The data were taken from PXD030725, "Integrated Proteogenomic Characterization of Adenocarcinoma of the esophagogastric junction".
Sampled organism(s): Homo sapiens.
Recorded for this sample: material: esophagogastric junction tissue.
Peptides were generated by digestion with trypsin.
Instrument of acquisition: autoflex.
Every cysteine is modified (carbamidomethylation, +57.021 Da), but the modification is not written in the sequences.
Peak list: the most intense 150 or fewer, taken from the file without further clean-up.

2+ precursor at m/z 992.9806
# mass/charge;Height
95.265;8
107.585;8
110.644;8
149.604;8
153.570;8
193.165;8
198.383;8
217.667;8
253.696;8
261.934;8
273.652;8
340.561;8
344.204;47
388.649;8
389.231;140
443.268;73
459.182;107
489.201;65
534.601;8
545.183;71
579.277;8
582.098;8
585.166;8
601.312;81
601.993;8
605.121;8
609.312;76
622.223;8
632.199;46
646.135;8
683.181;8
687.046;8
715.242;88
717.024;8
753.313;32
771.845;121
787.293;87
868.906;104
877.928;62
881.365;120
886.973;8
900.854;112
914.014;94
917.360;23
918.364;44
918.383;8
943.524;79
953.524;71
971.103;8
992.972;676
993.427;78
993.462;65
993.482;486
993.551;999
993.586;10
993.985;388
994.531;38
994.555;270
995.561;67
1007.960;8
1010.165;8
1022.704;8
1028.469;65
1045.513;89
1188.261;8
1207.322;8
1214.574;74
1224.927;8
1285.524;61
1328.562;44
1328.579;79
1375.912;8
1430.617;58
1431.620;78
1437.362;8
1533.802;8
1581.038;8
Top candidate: VMIVITDGESHDSPDLEK
Match confidence: fairly confident, 90%
PTMs: none | Monoisotopic mass: 1983.9459 Da | Backbone bonds with an ion: 7 of 17 | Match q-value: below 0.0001 | Measured neutral mass: 1983.947 Da | Order not fixed by the main ion series: V1-M2, I5-T6, D7-S10, H11-S13, P14-D15, L16-K18
Interpreted peaks:
y3 389.231
y5 601.312
y12 1328.562
y14^2 771.845
y16^2 877.928
b3 344.204
b4 443.268
b10 1045.513
y16-H2O^2 868.906
precursor^2 992.972
precursor^2+i 993.482
precursor^2+2i 993.985